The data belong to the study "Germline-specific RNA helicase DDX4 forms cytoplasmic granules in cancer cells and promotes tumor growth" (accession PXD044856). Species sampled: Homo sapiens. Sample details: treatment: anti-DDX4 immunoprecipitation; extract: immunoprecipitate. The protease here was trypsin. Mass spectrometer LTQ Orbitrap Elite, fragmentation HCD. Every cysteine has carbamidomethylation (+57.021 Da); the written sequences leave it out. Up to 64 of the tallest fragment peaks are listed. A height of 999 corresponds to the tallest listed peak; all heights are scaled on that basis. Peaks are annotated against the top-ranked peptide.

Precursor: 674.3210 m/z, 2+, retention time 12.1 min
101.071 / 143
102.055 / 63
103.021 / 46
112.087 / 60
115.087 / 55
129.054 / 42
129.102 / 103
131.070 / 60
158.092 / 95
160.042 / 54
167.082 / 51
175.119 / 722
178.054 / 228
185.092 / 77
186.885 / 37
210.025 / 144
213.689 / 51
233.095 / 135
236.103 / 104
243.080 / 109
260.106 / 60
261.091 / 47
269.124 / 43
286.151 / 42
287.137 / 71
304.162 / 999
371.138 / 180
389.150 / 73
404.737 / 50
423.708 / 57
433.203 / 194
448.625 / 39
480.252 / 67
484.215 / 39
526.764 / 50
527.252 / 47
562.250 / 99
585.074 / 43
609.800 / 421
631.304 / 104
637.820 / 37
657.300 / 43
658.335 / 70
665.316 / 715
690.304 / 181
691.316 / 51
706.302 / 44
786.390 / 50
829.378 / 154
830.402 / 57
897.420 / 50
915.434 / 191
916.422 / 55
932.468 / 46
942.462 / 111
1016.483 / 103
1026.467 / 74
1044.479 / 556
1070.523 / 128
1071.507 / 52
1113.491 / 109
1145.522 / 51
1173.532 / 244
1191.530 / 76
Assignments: 101.071 is immonium Q | 102.055 is a(1) | 112.087 is immonium R-NH3 | 158.092 is y(1)-NH3 | 175.119 is y(1) | 233.095 is a(2) | 243.080 is b(2)-H2O | 260.106 is internal MQ | 261.091 is b(2) | 286.151 is y(2)-H2O | 287.137 is y(2)-NH3 | 304.162 is y(2) | 371.138 is b(3)-H2O | 389.150 is b(3) | 423.708 is y(6)²⁺ | 433.203 is y(3) | 480.252 is y(7)²⁺ | 484.215 is b(4)-H2O | 562.250 is y(4) | 609.800 is y(9)²⁺ | 658.335 is b(5) | 665.316 is p-H2O²⁺ | 690.304 is y(5) | 786.390 is b(6) | 829.378 is y(6)-NH3 | 897.420 is b(7)-H2O | 915.434 is b(7) | 942.462 is y(7)-NH3 | 1016.483 is a(8) | 1026.467 is b(8)-H2O | 1044.479 is b(8) | 1070.523 is y(8)-NH3 | 1145.522 is a(9) | 1173.532 is b(9)
Putative IDs:
  EMQLRQEEER	99%
Mods: none | Matched intensity: 76% | Bond coverage: 9 of 9 | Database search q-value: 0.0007 | From protein: Splicing factor, proline- and glutamine-rich (SFPQ, P23246) | Neutral mass: 1346.627 Da